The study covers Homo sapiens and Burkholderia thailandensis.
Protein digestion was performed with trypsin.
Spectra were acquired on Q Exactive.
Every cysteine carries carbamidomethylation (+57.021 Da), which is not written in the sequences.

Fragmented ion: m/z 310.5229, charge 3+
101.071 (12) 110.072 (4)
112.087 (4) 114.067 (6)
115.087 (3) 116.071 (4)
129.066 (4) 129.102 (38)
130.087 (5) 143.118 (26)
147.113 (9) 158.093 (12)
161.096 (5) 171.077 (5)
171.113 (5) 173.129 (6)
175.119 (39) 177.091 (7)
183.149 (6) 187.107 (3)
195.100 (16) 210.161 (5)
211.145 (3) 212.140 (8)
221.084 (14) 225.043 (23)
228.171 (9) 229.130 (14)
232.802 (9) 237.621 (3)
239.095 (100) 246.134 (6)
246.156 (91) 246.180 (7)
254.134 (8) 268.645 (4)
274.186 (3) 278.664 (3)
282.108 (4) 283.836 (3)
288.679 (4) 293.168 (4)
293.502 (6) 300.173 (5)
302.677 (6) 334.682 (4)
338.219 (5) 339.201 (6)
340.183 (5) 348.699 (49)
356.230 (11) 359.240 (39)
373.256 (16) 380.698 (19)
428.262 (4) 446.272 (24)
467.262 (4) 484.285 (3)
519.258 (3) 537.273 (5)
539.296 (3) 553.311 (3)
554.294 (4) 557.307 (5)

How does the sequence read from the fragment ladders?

The precursor sits at m/z 310.5229 with charge 3+, so the neutral mass is 928.547 Da.

Start at 19.018 (water plus a proton) and follow the y series from the C-terminus:
y1 175.119: +156.101 = R
y2 246.156: +71.037 = A
y3 359.240: +113.084 = L/I
y4 446.272: +87.032 = S
Gap from the last y ion to MH+: 483.28 = residues not identified by this step

b ladder from the N-terminus, baseline proton = 1.007:
b2 228.171: +227.164 = possibly K + V
b3 356.230: +128.059 = Q
b4 484.285: +128.055 = Q

The steps fix <227.164>QQSLAR, where a mass stands for residues that they leave open. Read L as L or I.

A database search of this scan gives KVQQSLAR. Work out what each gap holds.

KV weighs 227.163, for the gap of 227.164.
Peptide mass: 928.545 Da (calculated).

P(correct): 99%
Interpreted peaks: imm. Q = 101.071 | imm. R-NH3 = 112.087 | y_1-NH3 = 158.093 | y_1 = 175.119 | b_2-H2O = 210.161 | b_2-NH3 = 211.145 | b_2 = 228.171 | y_2-NH3 = 229.130 | y_2 = 246.156 | y_5-H2O^2 = 278.664 | b_3-H2O = 338.219 | b_3-NH3 = 339.201 | b_3 = 356.230 | y_3 = 359.240 | y_4-H2O = 428.262 | y_4 = 446.272 | b_4-NH3 = 467.262 | b_4 = 484.285 | b_5-H2O = 553.311 | b_5-NH3 = 554.294 | y_5-NH3 = 557.307